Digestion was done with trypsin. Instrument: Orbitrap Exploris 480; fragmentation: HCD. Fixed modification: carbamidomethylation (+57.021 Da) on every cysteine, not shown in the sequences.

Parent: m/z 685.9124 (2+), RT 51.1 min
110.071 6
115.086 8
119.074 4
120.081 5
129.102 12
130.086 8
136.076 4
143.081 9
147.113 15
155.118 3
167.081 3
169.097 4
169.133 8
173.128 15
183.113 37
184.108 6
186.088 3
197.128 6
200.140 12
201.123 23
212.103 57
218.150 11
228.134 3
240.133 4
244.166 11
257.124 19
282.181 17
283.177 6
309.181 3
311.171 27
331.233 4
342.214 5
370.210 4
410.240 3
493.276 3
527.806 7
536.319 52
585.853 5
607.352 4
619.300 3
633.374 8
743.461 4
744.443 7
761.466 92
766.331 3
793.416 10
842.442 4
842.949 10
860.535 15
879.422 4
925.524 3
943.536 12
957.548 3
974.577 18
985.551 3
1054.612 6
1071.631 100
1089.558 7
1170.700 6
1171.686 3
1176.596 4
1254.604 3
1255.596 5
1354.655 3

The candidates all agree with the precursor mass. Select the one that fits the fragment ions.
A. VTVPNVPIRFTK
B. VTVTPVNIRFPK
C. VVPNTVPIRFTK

Selected: A, VTVPNVPIRFTK. How many b and y ions does each candidate match? 9 for A, 7 for B and 4 for C.

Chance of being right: 99%
Peak assignments:
m/z 120.081: immonium F
m/z 129.102: y1-H2O
m/z 130.086: y1-NH3
m/z 147.113: y1
m/z 169.133: int VP-CO
m/z 173.128: a2
m/z 183.113: b2-H2O
m/z 184.108: int PN-CO
m/z 197.128: int VP
m/z 201.123: b2
m/z 212.103: int PN
m/z 282.181: b3-H2O
m/z 311.171: int VPN
m/z 410.240: int VPNV
m/z 493.276: b5-H2O
m/z 527.806: y9-NH3 2+
m/z 536.319: y9 2+
m/z 585.853: y10 2+
m/z 743.461: y6-H2O
m/z 744.443: y6-NH3
m/z 761.466: y6
m/z 860.535: y7
m/z 957.548: y8-NH3
m/z 974.577: y8
m/z 1054.612: y9-NH3
m/z 1071.631: y9
m/z 1170.700: y10